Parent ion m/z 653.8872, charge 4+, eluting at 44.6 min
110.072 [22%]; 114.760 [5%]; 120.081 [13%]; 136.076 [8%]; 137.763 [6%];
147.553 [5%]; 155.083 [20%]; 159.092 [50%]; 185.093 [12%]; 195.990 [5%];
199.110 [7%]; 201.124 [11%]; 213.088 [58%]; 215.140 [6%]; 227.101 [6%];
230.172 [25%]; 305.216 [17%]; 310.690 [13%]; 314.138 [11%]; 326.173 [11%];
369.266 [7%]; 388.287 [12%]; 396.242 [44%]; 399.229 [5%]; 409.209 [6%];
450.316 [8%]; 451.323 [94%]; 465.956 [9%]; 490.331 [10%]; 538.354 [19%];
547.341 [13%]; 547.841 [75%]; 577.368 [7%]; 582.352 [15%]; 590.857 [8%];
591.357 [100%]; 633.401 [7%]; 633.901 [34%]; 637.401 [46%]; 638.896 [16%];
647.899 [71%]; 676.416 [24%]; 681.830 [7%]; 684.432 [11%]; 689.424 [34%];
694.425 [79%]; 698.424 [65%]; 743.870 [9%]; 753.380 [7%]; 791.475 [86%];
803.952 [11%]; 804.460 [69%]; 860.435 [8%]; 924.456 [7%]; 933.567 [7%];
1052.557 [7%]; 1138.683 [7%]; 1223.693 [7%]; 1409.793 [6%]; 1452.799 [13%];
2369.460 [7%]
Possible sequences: {"(tmtpro)-K(tmtpro)ELDSITPDITPGWK(tmtpro)": "99%"}
Calculated monoisotopic mass: 2611.5043 Da
Error: +5.9 ppm
Bond coverage: 11 of 14
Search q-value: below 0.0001
Protein: MICOS complex subunit Mic60 (Immt, Q8CAQ8)
Protein's organism: Mus musculus
Observed mass: 2611.520 Da
Stretches of unproven order: E2-L3, P8-D9, I10-T11
Annotated peaks:
110.072 [22%] n/a; 114.760 [5%] n/a; 120.081 [13%] n/a; 136.076 [8%] n/a; 137.763 [6%] n/a;
147.553 [5%] n/a; 155.083 [20%] int(PG); 159.092 [50%] W immonium; 185.093 [12%] int(PD-CO); 195.990 [5%] n/a;
199.110 [7%] int(TP); 201.124 [11%] int(SI); 213.088 [58%] int(PD); 215.140 [6%] int(IT); 227.101 [6%] n/a;
230.172 [25%] n/a; 305.216 [17%] whole tag; 310.690 [13%] y2-NH3^2; 314.138 [11%] int(TPD); 326.173 [11%] int(PDI);
369.266 [7%] b1^2; 388.287 [12%] n/a; 396.242 [44%] y4^2; 399.229 [5%] int(SITP); 409.209 [6%] n/a;
450.316 [8%] n/a; 451.323 [94%] y1; 465.956 [9%] n/a; 490.331 [10%] b3^2; 538.354 [19%] n/a;
547.341 [13%] n/a; 547.841 [75%] b4^2; 577.368 [7%] n/a; 582.352 [15%] b5-H2O^2; 590.857 [8%] n/a;
591.357 [100%] b5^2; 633.401 [7%] n/a; 633.901 [34%] n/a; 637.401 [46%] y2; 638.896 [16%] b6-H2O^2;
647.899 [71%] b6^2; 676.416 [24%] y3-H2O; 681.830 [7%] n/a; 684.432 [11%] n/a; 689.424 [34%] b7-H2O^2;
694.425 [79%] y3; 698.424 [65%] b7^2; 743.870 [9%] n/a; 753.380 [7%] n/a; 791.475 [86%] y4;
803.952 [11%] n/a; 804.460 [69%] b9^2; 860.435 [8%] n/a; 924.456 [7%] n/a; 933.567 [7%] n/a;
1052.557 [7%] n/a; 1138.683 [7%] n/a; 1223.693 [7%] n/a; 1409.793 [6%] n/a; 1452.799 [13%] n/a;
2369.460 [7%] n/a

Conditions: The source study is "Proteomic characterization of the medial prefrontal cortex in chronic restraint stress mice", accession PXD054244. Sampled organism(s): Mus musculus. Sample details: material: medial prefrontal cortex. The enzyme used for digestion was trypsin. The experiment used Orbitrap Fusion Lumos as its mass spectrometer.